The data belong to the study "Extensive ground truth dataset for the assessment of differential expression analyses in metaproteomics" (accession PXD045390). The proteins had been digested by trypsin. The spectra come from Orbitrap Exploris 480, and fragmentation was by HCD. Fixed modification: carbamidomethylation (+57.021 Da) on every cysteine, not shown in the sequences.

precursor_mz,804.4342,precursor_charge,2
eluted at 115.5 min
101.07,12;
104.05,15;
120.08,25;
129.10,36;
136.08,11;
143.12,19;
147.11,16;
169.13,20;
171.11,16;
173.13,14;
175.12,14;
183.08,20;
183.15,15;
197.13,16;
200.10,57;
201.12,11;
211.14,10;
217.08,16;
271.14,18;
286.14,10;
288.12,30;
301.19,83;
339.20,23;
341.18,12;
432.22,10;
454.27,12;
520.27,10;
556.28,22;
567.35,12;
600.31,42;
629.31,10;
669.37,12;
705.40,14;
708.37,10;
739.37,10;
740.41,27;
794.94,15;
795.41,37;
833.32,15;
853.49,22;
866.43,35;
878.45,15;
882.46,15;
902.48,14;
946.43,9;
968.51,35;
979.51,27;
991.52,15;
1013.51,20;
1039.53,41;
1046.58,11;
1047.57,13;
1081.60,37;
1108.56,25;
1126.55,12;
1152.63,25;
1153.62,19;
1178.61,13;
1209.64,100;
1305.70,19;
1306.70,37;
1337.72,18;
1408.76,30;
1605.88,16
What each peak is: immonium Q 101.07, immonium F 120.08, immonium Y 136.08, y1 175.12, b2-NH3 183.08, b2 200.10, b3 271.14, y4 556.28, y5 669.37, y6 740.41, y7 853.49, y8 968.51, y9 1081.60, y10 1152.63, y11 1209.64, y12 1337.72, y13 1408.76
Likeliest peptide: AQAQGALDLAIFYAR
How sure: 99%
Could also be: n/a
Calculated monoisotopic mass: 1606.8467 Da
Intensity explained: 35%
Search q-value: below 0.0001
Protein's organism: Rhizobium johnstonii
Precursor neutral mass: 1606.854 Da
Looks chimeric with: AVDVKPGNTMPLQFIPVGSIIHNVEMKPGK (4+), giving y1 147.11, b2 171.11, b3 286.14, y3 301.19, b9 882.46, y8 902.48, b10 1013.51, y9 1039.53